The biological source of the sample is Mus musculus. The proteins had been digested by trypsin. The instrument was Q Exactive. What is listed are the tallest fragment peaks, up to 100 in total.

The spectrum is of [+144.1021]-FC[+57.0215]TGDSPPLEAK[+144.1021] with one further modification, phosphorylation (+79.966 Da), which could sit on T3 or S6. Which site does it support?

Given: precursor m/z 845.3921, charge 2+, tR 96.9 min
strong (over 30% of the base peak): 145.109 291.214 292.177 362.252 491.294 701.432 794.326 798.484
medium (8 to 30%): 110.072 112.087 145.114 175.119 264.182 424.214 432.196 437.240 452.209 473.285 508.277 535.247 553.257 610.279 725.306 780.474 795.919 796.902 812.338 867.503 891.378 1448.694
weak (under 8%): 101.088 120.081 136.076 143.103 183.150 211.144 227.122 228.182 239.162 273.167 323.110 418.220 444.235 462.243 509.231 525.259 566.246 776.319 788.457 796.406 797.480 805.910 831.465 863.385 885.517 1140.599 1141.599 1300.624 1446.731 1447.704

The peptide is [+144.1021]-FC[+57.0215]TGDS[+79.9663]PPLEAK[+144.1021]; the site is S6. With the modification on S6 there is a fit to b3 at 553.257, b4 at 610.279 and b5 at 725.306; with it on T3 there is not.

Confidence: confident
Assigned peaks:
| m/z | ion |
|---|---|
| 291.214 | y1 |
| 362.252 | y2 |
| 491.294 | y3 |
| 701.432 | y5 |
| 798.484 | y6 |
| 292.177 | b1 |
| 452.209 | b2 |
| 553.257 | b3 |
| 610.279 | b4 |
| 725.306 | b5 |
| 473.285 | y3-H2O |
| 780.474 | y6-H2O |
| 867.503 | y7-H3PO4 |
| 1140.599 | y10-H3PO4 |
| 1300.624 | y11-H3PO4 |
| 535.247 | b3-H2O |
| 794.326 | b6-H3PO4 |
| 891.378 | b7-H3PO4 |
| 264.182 | a1 |
| 424.214 | a2 |
| 525.259 | a3 |
| 796.406 | prec-H3PO4++ |
| 183.150 | int(PL-CO) |
| 211.144 | int(PL) |
| 437.240 | int(PPLE) |
| 508.277 | int(PPLEA) |
| 120.081 | Imm-F |
| 145.109 | tag ion |
| 796.902 | prec-H3PO4++ isotope |
| 1141.599 | y10-H3PO4 isotope |